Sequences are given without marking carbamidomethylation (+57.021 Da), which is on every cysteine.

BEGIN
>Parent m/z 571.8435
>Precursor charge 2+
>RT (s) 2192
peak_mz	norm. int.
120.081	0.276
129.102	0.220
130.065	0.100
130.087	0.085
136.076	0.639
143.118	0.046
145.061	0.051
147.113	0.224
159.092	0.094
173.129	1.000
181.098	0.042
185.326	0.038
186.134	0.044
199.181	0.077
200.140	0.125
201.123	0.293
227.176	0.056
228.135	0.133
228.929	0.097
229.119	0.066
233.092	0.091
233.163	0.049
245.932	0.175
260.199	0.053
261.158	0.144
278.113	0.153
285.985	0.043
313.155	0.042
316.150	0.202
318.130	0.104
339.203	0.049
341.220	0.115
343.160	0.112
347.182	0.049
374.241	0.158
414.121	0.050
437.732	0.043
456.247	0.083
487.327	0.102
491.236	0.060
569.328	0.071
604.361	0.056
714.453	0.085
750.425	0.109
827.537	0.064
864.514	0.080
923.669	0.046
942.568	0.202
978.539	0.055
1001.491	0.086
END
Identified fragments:
147.113: y1+
261.158: y2+
374.241: y3+
487.327: y4+
714.453: y6+
827.537: y7+
942.568: y8+
201.123: b2+
316.150: b3+
129.102: y1-H2O+
130.087: y1-NH3+
864.514: b8-H2O+
173.129: a2+
199.181: int. LL-CO
200.140: int. IN-CO
227.176: int. LL
228.135: int. IN
229.119: int. LD
341.220: int. INL
343.160: int. DIN
456.247: int. LDIN
Proposed sequence: SLDINLLLNK
Match confidence: very strong
Other possibilities: none in contention
Chemical formula: C51H91N13O16; Calculated monoisotopic mass: 1141.6707 Da; Mass error: +1.6 ppm; Backbone bonds with an ion: 7 of 9; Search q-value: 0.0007; Residues the ladder does not order: S1-L2, N5-L6

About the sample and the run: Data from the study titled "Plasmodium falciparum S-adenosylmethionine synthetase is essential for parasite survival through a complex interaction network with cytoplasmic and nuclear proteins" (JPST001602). The sample was digested using trypsin. Fragmentation by HCD.